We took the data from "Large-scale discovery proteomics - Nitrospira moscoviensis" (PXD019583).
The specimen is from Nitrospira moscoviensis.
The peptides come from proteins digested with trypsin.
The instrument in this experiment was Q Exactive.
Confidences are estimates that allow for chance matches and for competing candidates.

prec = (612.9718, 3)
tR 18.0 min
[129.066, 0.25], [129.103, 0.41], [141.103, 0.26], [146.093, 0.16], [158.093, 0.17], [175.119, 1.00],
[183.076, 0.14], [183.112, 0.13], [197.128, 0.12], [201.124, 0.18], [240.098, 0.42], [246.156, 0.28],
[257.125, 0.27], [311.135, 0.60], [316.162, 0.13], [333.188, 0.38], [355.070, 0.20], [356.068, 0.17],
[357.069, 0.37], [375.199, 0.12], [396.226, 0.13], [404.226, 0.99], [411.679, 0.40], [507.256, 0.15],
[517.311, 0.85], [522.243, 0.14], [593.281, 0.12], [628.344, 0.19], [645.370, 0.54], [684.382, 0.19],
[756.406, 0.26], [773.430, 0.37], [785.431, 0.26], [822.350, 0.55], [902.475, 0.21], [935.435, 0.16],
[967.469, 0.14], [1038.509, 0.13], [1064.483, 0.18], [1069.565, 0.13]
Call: (+57.02)-AQQHANDLEQQLASAR [0.70]; or AQQH(+57.02)ANDLEQQLASAR [0.10]
Localization is not certain.
Measured neutral mass: 1835.894 Da
Ions assigned (first sequence):
y1	175.119
y4	404.226
y5	517.311
b7	822.350
y6	645.370
b2-NH3	240.098
b7^2	411.679
y3	333.188
y7	773.430
y2	246.156
b2	257.125
y7-NH3	756.406
b1	129.066
y8	902.475
y6-NH3	628.344
b9	1064.483
y1-NH3	158.093
b8	935.435
b4	522.243
y3-NH3	316.162
b5	593.281